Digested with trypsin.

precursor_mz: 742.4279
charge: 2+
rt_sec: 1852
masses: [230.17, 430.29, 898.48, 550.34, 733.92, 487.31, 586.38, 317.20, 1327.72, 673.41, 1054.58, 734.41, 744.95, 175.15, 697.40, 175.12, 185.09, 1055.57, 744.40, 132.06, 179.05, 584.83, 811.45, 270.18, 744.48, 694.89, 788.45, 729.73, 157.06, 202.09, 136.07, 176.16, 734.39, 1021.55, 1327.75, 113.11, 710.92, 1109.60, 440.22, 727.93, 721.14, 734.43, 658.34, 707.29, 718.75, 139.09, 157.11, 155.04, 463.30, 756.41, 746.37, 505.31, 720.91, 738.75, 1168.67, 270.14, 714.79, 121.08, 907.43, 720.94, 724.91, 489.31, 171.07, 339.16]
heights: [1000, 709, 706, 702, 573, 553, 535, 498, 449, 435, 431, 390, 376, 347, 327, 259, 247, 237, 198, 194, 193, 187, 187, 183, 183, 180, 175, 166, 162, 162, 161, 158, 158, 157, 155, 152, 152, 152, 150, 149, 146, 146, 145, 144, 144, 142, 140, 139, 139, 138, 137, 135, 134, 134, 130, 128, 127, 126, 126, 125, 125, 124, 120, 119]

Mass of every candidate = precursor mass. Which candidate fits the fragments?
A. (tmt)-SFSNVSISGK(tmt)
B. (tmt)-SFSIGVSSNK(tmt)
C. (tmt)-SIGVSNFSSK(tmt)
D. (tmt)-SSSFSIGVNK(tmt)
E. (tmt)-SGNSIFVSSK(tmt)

C - (tmt)-SIGVSNFSSK(tmt).

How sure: confident, 99%
Peak assignments: 463.30 [y(2)] | 550.34 [y(3)] | 697.40 [y(4)] | 811.45 [y(5)] | 898.48 [y(6)] | 1054.58 [y(8)] | 317.20 [b(1)] | 430.29 [b(2)] | 487.31 [b(3)] | 586.38 [b(4)] | 673.41 [b(5)] | 1021.55 [b(8)] | 733.92 [p-NH3++] | 270.18 [internal IGV] | 230.17 [tag ion]